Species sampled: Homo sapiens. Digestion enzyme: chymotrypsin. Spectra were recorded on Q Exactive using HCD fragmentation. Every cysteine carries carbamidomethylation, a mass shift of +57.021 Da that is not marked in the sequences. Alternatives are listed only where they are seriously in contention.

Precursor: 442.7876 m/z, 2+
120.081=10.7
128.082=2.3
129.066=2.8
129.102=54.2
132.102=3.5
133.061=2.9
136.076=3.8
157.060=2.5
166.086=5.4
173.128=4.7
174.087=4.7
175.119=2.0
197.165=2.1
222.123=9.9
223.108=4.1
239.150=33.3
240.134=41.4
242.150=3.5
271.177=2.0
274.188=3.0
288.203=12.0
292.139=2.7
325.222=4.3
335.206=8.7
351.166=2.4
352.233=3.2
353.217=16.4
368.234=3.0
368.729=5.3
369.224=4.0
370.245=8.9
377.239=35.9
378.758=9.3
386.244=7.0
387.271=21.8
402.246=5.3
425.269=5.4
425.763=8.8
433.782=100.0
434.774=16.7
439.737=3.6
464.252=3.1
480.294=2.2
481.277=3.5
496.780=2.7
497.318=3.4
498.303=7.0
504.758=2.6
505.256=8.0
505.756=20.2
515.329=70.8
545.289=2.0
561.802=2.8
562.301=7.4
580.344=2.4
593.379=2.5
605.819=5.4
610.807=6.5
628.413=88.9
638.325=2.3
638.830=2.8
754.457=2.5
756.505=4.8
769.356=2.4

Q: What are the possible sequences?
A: QKIQVRL, probability 0.99

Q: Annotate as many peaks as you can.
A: precursor-H2O^2+ 433.782 | y_5 628.413 | y_4 515.329 | b_2-NH3 240.134 | b_6^2+ 377.239 | b_2-H2O 239.150 | y_3 387.271 | b_3-NH3 353.217 | y_2 288.203 | y_6^2+ 378.758 | b_3 370.245 | b_4 498.303 | b_6-NH3^2+ 368.729 | y_6 756.505 | y_1 132.102 | int. IQ 242.150 | b_4-NH3 481.277 | y_4-H2O 497.318 | b_3-H2O 352.233 | b_6-H2O^2+ 368.234 | b_5-NH3 580.344 | b_4-H2O 480.294 | y_2-NH3 271.177